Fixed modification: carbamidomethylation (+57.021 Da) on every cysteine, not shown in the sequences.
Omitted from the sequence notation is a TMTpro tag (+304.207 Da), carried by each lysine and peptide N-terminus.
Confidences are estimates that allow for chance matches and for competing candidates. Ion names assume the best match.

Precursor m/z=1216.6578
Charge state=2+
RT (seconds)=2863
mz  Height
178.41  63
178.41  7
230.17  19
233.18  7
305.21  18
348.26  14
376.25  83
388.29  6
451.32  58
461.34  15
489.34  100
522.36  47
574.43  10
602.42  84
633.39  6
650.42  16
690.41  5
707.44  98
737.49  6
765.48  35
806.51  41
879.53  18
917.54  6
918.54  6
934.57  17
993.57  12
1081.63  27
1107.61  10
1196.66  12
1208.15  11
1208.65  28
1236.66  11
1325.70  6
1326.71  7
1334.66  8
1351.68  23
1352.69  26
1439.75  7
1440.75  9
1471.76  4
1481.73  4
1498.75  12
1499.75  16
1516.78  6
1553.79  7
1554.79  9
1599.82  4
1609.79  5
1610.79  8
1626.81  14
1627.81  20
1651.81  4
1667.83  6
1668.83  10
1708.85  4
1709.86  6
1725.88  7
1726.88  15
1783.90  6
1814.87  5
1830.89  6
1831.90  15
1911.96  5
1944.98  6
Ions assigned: 451.32 y1, 522.36 y2, 650.42 y3, 707.44 y4, 806.51 y5, 934.57 y6, 1081.63 y7, 1196.66 y8, 1325.70 y9, 1439.75 y10, 1553.79 y11, 1667.83 y12, 1830.89 y13, 376.25 b1, 489.34 b2, 602.42 b3, 765.48 b4, 879.53 b5, 993.57 b6, 1107.61 b7, 1236.66 b8, 1351.68 b9, 1498.75 b10, 1626.81 b11, 1725.88 b12, 633.39 y3-17, 690.41 y4-17, 917.54 y6-17, 1334.66 b9-17, 1481.73 b10-17, 1609.79 b11-17, 1708.85 b12-17, 348.26 a1, 461.34 a2, 574.43 a3, 737.49 a4, 1208.15 parent-17^2, 305.21 cleaved tag, 918.54 y6-17 13C, 1208.65 parent-17^2 13C, 1326.71 y9 13C, 1352.69 b9 13C, 1440.75 y10 13C, 1499.75 b10 13C, 1554.79 y11 13C, 1610.79 b11-17 13C, 1627.81 b11 13C, 1668.83 y12 13C, 1709.86 b12-17 13C
Leading candidate: AIIYNNNEDFQVGQAK 0.99
Chemical formula: C96[13C]14H172N24[15N]4O33 | Monoisotopic mass: 2431.2993 Da | Precursor mass error: +0.7 ppm | From protein: Transketolase (TKT, P29401) | Position in protein: 478-493 | Protein's organism: Homo sapiens | Measured neutral mass: 2431.301 Da | Order not fixed by the main ion series: none

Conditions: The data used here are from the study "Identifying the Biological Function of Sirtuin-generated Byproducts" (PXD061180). The sample originates from Homo sapiens. Sample details: strain: HCT116; material: cell lysate; extract: soluble fraction after 48-58 °C heat gradient; multiplexed treatments: water control, O-acetyl-ADP-ribose, ADP-ribose, nicotinamide, NAD, AMP (1 mM each). The digest was prepared with trypsin. Fragmentation: HCD; instrument: Orbitrap Fusion Lumos.